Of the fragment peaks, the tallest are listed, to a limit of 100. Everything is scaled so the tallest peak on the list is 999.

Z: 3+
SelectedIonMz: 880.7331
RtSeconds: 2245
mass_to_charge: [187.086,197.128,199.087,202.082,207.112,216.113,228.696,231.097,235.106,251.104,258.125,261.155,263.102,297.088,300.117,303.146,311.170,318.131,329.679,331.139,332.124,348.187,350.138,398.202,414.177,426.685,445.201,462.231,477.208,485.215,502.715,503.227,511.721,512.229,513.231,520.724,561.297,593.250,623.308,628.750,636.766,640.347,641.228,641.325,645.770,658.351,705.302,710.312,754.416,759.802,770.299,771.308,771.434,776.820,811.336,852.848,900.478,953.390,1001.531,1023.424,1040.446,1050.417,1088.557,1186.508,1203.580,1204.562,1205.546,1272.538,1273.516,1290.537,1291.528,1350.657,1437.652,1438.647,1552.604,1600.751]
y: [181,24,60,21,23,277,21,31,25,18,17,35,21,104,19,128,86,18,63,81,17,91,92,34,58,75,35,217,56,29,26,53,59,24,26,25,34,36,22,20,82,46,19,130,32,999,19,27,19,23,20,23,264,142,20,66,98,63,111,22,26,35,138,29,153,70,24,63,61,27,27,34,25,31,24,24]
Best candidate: [Carbamidomethyl]-WSTAPHDTSYSFDSTELPVNSNK, leaning
Precursor neutral mass: 2639.177 Da
Annotated peaks:
* 197.128 = PV internal
* 202.082 = NS internal
* 207.112 = SF-CO internal
* 216.113 = a1
* 231.097 = TE internal
* 235.106 = SF internal
* 251.104 = SY internal
* 261.155 = y2
* 263.102 = FD internal
* 300.117 = STE-H2O internal
* 303.146 = a2
* 311.170 = PVN internal
* 318.131 = STE internal
* 329.679 = y6 2+
* 331.139 = b2
* 348.187 = y3
* 398.202 = PVNS internal
* 414.177 = b3-H2O
* 426.685 = b7 2+
* 445.201 = y4-NH3
* 462.231 = y4
* 477.208 = b8 2+
* 485.215 = b4-H2O
* 503.227 = b4
* 511.721 = b9-H2O 2+
* 520.724 = b9 2+
* 561.297 = y5
* 593.250 = b10-H2O 2+
* 636.766 = b11-H2O 2+
* 640.347 = y6-H2O
* 641.325 = y6-NH3
* 645.770 = b11 2+
* 658.351 = y6
* 754.416 = y7-NH3
* 771.434 = y7
* 776.820 = b13 2+
* 811.336 = b14-H2O 2+
* 900.478 = y8
* 1001.531 = y9
* 1040.446 = b9
* 1088.557 = y10
* 1203.580 = y11
* 1272.538 = b11-H2O
* 1290.537 = b11
* 1350.657 = y12
* 1600.751 = y14

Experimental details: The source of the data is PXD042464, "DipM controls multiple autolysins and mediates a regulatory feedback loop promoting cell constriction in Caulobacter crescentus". The biological source of the sample is Caulobacter vibrioides. Conditions of this sample: strain: NA1000 derivative; material: cells; extract: anti-FLAG co-immunoprecipitation after formaldehyde crosslinking. Proteolysis was carried out with trypsin. The peptide ions were fragmented by HCD; the mass spectrometer was Q Exactive Plus.